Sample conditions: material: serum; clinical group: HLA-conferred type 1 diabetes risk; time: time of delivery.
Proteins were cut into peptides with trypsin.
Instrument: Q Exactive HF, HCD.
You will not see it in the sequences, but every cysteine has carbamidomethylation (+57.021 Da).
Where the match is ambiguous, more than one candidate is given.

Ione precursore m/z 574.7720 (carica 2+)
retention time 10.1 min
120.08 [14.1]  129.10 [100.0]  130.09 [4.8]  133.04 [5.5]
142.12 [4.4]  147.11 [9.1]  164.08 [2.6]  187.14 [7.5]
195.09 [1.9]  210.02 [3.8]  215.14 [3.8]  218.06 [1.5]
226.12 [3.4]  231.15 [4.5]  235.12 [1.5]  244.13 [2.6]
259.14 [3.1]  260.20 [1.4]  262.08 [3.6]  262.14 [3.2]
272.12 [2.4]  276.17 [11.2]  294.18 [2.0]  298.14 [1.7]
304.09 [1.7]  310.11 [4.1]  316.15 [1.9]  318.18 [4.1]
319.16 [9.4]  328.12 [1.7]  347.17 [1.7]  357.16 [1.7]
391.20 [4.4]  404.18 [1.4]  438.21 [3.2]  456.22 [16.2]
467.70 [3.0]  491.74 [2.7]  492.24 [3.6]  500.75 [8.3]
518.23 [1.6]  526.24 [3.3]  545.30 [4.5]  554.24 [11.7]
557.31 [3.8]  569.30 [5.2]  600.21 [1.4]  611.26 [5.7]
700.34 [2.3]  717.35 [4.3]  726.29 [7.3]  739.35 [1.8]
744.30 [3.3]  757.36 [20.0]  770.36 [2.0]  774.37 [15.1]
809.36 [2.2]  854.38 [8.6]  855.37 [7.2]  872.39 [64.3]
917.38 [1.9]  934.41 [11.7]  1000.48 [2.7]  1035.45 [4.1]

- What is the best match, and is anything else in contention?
  ITCGGNNIGS(fo)K, probability 90%

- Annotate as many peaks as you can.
  147.11 (y(1)+ +K) | 262.14 (y(2)+ +S(fo)) | 319.16 (y(3)+ +G) | 717.35 (y(7)+) | 774.37 (y(8)+ +G) | 934.41 (y(9)+ +C) | 467.70 (y(9)++) | 1035.45 (y(10)+ +T) | 518.23 (y(10)++) | 215.14 (b(2)+ +IT) | 129.10 (y(1)-H2O+) | 130.09 (y(1)-NH3+) | 244.13 (y(2)-H2O+) | 917.38 (y(9)-NH3+) | 357.16 (b(3)-H2O+) | 187.14 (a(2)+) | 347.17 (a(3)+) | 133.04 (imm C(cam))

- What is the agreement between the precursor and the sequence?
  +0.2 ppm, based on a calculated m/z of 574.7719.